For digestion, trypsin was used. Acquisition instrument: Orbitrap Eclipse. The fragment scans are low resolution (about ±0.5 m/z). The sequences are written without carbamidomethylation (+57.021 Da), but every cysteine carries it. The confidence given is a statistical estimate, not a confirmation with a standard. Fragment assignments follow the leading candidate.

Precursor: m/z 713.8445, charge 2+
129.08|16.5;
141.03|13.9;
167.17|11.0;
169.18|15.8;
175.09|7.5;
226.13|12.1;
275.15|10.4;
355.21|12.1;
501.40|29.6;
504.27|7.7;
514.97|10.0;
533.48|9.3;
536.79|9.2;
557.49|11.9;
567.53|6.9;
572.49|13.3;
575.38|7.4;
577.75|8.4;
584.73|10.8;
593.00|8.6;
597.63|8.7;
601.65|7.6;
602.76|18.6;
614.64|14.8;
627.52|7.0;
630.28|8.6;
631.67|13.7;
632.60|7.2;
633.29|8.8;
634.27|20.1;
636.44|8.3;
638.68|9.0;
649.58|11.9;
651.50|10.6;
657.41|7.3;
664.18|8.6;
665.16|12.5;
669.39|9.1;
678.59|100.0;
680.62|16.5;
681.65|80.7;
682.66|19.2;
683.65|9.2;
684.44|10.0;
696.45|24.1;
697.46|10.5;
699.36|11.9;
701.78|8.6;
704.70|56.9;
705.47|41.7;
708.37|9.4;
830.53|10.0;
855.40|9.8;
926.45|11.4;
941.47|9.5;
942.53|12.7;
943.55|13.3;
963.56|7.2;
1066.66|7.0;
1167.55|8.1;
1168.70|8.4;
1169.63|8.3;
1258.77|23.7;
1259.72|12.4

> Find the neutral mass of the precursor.
1425.674 Da, which is the difference m/z − 1.00728 multiplied by 2.

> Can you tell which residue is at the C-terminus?
Lysine [K].

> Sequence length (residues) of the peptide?
Peptide length = 15 residues.

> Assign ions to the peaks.
275.15 [y2 +KK] | 501.40 [y4 +PE] | 572.49 [y5 +A] | 830.53 [y7 +EE] | 601.65 [y12²⁺] | 1258.77 [y13 +G] | 678.59 [y14²⁺ +P] | 169.18 [b2 +AP] | 226.13 [b3 +G] | 855.40 [b10] | 926.45 [b11 +A] | 684.44 [y6-NH3] | 708.37 [b9-H2O] | 141.03 [a2] | 704.70 [parent-H2O²⁺] | 1259.72 [y13 M+1]

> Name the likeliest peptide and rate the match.
APGGGGEAEEAPEKK (high)

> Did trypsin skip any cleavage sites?
Yes, 1: after K14.